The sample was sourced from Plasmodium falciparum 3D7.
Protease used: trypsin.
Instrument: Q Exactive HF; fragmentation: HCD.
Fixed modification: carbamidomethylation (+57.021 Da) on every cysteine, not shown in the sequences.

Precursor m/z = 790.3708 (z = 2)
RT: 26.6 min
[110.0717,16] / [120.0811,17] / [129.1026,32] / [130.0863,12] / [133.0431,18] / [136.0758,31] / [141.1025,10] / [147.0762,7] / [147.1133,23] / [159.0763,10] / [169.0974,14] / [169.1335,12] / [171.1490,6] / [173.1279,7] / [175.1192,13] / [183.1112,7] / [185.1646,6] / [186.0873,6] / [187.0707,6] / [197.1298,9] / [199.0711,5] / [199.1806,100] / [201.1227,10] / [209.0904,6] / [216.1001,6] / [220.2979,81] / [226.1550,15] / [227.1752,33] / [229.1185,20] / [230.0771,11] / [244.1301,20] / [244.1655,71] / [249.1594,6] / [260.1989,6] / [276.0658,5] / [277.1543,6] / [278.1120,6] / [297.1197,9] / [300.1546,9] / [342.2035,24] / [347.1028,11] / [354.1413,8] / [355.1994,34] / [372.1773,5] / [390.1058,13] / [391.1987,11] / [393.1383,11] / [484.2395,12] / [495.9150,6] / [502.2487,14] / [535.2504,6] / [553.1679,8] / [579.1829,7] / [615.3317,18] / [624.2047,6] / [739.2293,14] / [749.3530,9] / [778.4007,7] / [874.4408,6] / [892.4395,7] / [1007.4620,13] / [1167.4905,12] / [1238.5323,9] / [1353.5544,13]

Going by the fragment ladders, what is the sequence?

Neutral mass 1578.727 Da (precursor m/z 790.3708, 2+).

y ladder from the C-terminus, baseline water + proton = 19.018:
y1 147.1133: +128.0955 = K
y2 244.1655: +97.0522 = P
y4 502.2487: +258.0832 = perhaps E + E
y5 615.3317: +113.0830 = L/I
y6 778.4007: +163.0690 = Y
y7 892.4395: +114.0388 = N
y8 1007.4620: +115.0225 = D
y9 1167.4905: +160.0285 = C(+57.02)
y10 1238.5323: +71.0418 = A
y11 1353.5544: +115.0221 = D
From the final y ion to the whole peptide (MH+): 226.18 = perhaps L/I + L/I

b ions in order from the N-terminus, measured from a proton (1.007):
b2 227.1752: +226.1679 = perhaps L/I + L/I
b3 342.2035: +115.0283 = D

What the steps support is [226.1679]DACDNYL[258.0832]PK; they leave the rest open. L = Leu or Ile.

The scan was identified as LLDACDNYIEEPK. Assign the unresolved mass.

LL weighs 226.168, for the gap of 226.1679.
EE weighs 258.085, for the gap of 258.0832.
The peptide's calculated mass is 1578.724 Da.

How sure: confident
Assigned peaks: 199.1806: a2 | 244.1655: y2 | 355.1994: y3-H2O | 227.1752: b2 | 129.1026: y1-H2O | 136.0758: imm Y | 342.2035: b3 | 147.1133: y1 | 229.1185: internal LD | 615.3317: y5 | 133.0431: imm C(cam) | 226.1550: y2-H2O | 502.2487: y4 | 390.1058: internal CDN | 1353.5544: y11 | 1007.4620: y8 | 484.2395: y4-H2O | 1167.4905: y9 | 130.0863: y1-NH3 | 230.0771: internal DN | 391.1987: internal NYI | 393.1383: internal DNY | 347.1028: internal DAC | 201.1227: internal LD-CO | 159.0763: internal DA-CO | 300.1546: internal LDA | 1238.5323: y10 | 553.1679: internal CDNY | 892.4395: y7 | 778.4007: y6 | 278.1120: internal NY | 874.4408: y7-H2O | 277.1543: internal YI | 249.1594: internal YI-CO | 187.0707: internal DA | 372.1773: internal IEE | 276.0658: internal CD